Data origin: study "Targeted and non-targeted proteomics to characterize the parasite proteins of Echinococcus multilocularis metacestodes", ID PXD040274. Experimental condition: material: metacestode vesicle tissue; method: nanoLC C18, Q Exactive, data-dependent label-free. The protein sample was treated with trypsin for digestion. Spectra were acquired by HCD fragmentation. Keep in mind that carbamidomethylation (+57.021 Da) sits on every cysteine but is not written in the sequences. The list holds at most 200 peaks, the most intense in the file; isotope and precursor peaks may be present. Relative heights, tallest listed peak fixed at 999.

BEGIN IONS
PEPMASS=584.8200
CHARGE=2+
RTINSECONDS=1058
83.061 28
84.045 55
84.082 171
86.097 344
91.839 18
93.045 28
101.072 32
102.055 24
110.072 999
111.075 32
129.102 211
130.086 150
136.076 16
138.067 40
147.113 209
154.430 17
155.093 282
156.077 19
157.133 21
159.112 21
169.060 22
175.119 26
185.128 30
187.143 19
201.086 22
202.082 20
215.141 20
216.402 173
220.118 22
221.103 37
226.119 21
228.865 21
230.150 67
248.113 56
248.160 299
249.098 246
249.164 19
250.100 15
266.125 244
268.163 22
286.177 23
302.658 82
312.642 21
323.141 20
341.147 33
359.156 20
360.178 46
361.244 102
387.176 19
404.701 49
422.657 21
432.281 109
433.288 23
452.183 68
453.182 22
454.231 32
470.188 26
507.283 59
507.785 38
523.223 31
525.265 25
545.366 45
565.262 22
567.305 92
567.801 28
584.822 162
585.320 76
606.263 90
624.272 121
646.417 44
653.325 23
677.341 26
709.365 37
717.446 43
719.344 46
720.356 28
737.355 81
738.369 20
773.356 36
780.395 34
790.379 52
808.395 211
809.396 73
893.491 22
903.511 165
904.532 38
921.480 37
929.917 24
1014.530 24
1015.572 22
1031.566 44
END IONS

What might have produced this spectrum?
#1 HQGEATIALTK (0.99)

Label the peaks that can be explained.
- 110.072: immonium H
- 86.097: immonium L/I
- 248.160: y2
- 249.098: b2-NH3
- 266.125: b2
- 129.102: y1-H2O
- 808.395: b8
- 147.113: y1
- 84.082: immonium K-NH3
- 903.511: y9
- 584.822: prec²⁺
- 130.086: y1-NH3
- 624.272: b6
- 432.281: y4
- 361.244: y3
- 606.263: b6-H2O
- 737.355: b7
- 585.320: prec²⁺+i
- 809.396: b8+i
- 452.183: b4
- 230.150: y2-H2O
- 507.283: y10-H2O²⁺
- 248.113: b2-H2O
- 84.045: immonium E-H2O
- 790.379: b8-H2O
- 404.701: b8²⁺
- 360.178: b7-H2O²⁺
- 719.344: b7-H2O
- 545.366: y5
- 646.417: y6
- 1031.566: y10
- 717.446: y7
- 507.785: y10-H2O²⁺+i
- 921.480: b9
- 709.365: a7
- 780.395: a8
- 111.075: immonium H+i
- 101.072: immonium Q
- 523.223: b5
- 185.128: IA internal
- 102.055: immonium E
- 1014.530: y10-NH3
- 286.177: ATI internal
- 433.288: y4+i
- 453.182: b4+i
- 268.163: ATI-H2O internal
- 201.086: EA internal
- 157.133: IA-CO internal
- 312.642: b6²⁺
- 215.141: TI internal
- 323.141: b3
- 359.156: GEAT internal
- 187.143: TI-CO internal
- 249.164: y2+i
- 250.100: b2-NH3+i

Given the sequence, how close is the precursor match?
Theoretical m/z = 584.8197, thus error = +0.6 ppm.

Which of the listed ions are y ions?
y1, y2, y3, y4, y5, y6, y7, y9 and y10.